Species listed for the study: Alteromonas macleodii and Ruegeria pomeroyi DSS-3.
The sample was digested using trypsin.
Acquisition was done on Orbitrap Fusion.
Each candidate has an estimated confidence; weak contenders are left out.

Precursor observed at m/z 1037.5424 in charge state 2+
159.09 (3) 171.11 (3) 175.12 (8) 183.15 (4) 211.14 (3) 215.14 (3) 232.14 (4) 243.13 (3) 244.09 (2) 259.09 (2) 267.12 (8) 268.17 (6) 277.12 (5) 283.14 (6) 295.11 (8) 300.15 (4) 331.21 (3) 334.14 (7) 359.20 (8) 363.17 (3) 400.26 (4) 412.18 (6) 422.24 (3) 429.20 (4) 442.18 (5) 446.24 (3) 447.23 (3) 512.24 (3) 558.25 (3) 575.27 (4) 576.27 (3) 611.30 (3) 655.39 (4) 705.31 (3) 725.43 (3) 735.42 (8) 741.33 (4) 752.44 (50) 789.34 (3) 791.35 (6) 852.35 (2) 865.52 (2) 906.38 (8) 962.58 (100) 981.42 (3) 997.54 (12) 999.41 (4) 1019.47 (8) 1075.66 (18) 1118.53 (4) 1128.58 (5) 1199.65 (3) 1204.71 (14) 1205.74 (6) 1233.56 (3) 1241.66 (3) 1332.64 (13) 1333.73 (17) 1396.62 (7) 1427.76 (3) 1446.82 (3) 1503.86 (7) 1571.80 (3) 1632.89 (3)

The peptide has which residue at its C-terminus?
R = arginine.

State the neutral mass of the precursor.
2073.070 Da, where the mass equals 2 times (m/z − 1.00728).

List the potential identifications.
MYFEGLEELPLPPGAVVGR
Confidence: very high

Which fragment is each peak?
171.11 [int(GL)], 175.12 [y1], 183.15 [int(LP-CO)], 211.14 [int(LP)], 215.14 [int(LE-CO)], 232.14 [y2], 243.13 [int(LE)], 259.09 [int(EE)], 267.12 [a2], 277.12 [int(FE)], 295.11 [b2], 300.15 [int(EGL)], 331.21 [y3], 334.14 [int(FEG)], 422.24 [int(PPGAV)], 429.20 [int(EGLE)], 442.18 [b3], 447.23 [int(FEGL)], 655.39 [y7], 735.42 [y8-NH3], 741.33 [b6], 752.44 [y8], 865.52 [y9], 962.58 [y10], 999.41 [b8], 1075.66 [y11], 1204.71 [y12], 1333.73 [y13], 1446.82 [y14], 1503.86 [y15], 1632.89 [y16]

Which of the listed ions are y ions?
y1, y2, y3, y7, y8, y9, y10, y11, y12, y13, y14, y15 and y16.